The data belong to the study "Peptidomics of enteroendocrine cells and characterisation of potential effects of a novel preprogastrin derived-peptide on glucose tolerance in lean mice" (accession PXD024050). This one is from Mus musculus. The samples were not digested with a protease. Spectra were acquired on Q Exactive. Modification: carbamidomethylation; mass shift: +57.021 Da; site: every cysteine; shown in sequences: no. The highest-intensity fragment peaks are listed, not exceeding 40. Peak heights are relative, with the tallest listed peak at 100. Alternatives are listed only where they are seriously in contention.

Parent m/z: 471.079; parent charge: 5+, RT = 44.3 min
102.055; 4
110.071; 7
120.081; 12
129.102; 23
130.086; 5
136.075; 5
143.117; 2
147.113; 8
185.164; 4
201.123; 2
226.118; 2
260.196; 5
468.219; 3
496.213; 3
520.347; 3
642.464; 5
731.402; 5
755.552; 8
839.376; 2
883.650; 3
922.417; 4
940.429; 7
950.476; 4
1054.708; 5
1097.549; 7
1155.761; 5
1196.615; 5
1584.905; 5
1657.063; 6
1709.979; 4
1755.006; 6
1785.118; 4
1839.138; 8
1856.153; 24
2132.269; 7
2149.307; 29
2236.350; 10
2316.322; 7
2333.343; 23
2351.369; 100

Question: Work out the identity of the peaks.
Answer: 147.113 = y1 | 260.196 = y2 | 642.464 = y5 | 755.552 = y6 | 883.650 = y7 | 1054.708 = y9 | 1155.761 = y10 | 1657.063 = y14 | 1785.118 = y15 | 1856.153 = y16 | 2149.307 = y19 | 2236.350 = y20 | 496.213 = b5 | 950.476 = b9 | 1097.549 = b10 | 1196.615 = b11 | 129.102 = y1-H2O | 130.086 = y1-NH3 | 1839.138 = y16-NH3 | 2132.269 = y19-NH3 | 468.219 = a5 | 2351.369 = precursor | 201.123 = internal-VT | 110.071 = immonium H | 120.081 = immonium F

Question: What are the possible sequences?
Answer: DSHGVAQVRFVTGNKILRILK, 99%

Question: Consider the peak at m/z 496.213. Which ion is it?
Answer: At m/z 496.213: b5, corresponding to the first 5 residues (DSHGV), charge 1+.